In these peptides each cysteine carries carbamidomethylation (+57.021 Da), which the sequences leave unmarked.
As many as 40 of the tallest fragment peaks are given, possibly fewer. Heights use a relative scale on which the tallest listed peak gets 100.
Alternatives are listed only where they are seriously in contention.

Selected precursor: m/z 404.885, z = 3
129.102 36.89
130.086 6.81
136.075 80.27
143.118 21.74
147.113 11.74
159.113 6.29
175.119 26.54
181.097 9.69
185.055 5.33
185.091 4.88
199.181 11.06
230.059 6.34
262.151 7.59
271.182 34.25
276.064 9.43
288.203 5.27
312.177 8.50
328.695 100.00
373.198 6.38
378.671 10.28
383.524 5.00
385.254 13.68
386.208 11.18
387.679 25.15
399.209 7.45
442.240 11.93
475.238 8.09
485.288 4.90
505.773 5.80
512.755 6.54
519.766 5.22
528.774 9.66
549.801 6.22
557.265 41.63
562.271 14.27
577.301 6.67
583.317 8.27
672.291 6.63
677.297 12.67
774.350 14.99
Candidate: RGLDDDRPLR 99%
Modified residues: none | Calculated monoisotopic mass: 1211.6371 Da | Bond coverage: 7 of 9 | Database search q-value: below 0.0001 | Protein's organism: Cricetulus griseus | Precursor neutral mass: 1211.633 Da | Stretches of unproven order: G2-D4
Peak annotations:
mz,ion
175.119,y1
271.182,y4^2+
288.203,y2
328.695,y5^2+
385.254,y3
386.208,y6^2+
399.209,parent-NH3^3+
442.240,b4
519.766,b9^2+
528.774,y9^2+
557.265,b5
672.291,b6
Probably mixed in: YCDPDSYHR, 3+, precursor 404.83. Ions: y2 312.177, y3 475.238, y4 562.271, y5 677.297, y6 774.350

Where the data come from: Source organism: Cricetulus griseus. Conditions of this sample: strain: CHO-K1 (monoclonal antibody producing); material: cells; medium: SFM-II; treatment: 37 °C (no shift). Protein digestion was performed with trypsin. Acquired on Orbitrap Eclipse with HCD.